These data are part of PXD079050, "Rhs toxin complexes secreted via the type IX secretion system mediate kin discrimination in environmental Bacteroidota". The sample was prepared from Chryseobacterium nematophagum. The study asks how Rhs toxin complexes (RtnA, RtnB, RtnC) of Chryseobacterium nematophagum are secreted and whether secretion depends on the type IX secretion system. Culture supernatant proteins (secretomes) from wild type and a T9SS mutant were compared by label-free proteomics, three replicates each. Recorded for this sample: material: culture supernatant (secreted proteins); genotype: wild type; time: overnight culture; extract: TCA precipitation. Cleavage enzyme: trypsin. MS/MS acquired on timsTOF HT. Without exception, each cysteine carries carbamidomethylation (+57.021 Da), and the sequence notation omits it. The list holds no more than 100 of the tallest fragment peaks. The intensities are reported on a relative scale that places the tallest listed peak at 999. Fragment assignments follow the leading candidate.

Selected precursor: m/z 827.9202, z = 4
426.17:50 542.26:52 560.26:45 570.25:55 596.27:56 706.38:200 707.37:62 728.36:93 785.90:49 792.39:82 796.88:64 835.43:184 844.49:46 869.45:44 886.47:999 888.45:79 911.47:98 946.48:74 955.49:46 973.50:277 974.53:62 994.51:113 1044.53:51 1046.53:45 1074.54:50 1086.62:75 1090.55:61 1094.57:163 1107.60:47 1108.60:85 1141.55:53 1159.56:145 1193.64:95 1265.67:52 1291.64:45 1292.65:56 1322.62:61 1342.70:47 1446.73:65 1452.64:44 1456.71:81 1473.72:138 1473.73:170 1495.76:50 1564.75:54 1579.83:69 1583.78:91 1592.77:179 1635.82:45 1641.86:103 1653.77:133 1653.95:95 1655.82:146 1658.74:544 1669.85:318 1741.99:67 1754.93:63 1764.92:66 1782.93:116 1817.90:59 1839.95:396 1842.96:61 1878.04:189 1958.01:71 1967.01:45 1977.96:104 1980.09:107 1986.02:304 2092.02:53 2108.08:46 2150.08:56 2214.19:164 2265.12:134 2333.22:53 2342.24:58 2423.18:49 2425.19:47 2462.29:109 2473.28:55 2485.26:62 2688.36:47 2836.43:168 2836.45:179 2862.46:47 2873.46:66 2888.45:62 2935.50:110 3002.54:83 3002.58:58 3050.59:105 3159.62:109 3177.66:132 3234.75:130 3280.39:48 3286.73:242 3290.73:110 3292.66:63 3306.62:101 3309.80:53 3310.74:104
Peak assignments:
y8 886.47
y9 +S 973.50
y10 +A 1044.53
y11 +D 1159.56
y12 +Y 1322.62
b13 1473.72
b14(2+) +P 785.90
b15 +V 1669.85
b15(2+) 835.43
b16 +L 1782.93
b17 +G 1839.95
b19 +FY 2150.08
b20 +D 2265.12
b22 +AS 2423.18
y9-H2O 955.49
y11-H2O 1141.55
y17-H2O 1817.90
b12-H2O 1292.65
b13-NH3 1456.71
b13-H2O(2+) 728.36
b16-H2O 1764.92
b17-H2O(2+) 911.47
a15 1641.86
a16 1754.93
internal-FYD 426.17
internal-PENTQ 570.25
ID: IADHLQ(deam)KESISSYPVLGFYDASPENTQVAK
How sure: 0.75
Runners-up: none